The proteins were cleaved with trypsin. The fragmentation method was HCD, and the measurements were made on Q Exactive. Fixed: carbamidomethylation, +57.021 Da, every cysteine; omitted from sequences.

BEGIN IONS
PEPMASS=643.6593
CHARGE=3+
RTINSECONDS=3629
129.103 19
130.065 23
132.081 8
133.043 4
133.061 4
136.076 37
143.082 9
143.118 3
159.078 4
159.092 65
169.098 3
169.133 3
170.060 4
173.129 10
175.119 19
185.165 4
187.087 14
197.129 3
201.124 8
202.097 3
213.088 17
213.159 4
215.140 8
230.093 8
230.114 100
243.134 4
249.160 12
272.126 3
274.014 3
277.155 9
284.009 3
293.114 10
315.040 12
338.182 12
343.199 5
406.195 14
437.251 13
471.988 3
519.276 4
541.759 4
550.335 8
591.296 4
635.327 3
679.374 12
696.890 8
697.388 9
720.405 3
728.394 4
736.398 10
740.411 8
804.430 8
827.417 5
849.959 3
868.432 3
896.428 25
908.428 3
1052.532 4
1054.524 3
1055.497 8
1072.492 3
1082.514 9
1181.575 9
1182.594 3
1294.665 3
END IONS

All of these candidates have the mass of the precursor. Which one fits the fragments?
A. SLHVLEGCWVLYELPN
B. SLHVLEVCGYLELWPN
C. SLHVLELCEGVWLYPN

(A)
The number of matched b and y ions is 15 for A, 7 for B and 7 for C.

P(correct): 0.99
Identified fragments: 133.061 is y1 | 230.114 is y2 | 343.199 is y3 | 201.124 is b2 | 338.182 is b3 | 437.251 is b4 | 550.335 is b5 | 679.374 is b6 | 736.398 is b7 | 896.428 is b8 | 1082.514 is b9 | 541.759 is b9++ | 1181.575 is b10 | 591.296 is b10++ | 1294.665 is b11 | 213.088 is y2-NH3 | 173.129 is a2 | 868.432 is a8 | 185.165 is int(VL-CO) | 213.159 is int(VL) | 215.140 is int(LE-CO) | 243.134 is int(LE) | 249.160 is int(LY-CO) | 277.155 is int(LY) | 293.114 is int(YE) | 406.195 is int(LYE) | 133.043 is imm(C(cam)) | 136.076 is imm(Y) | 159.092 is imm(W)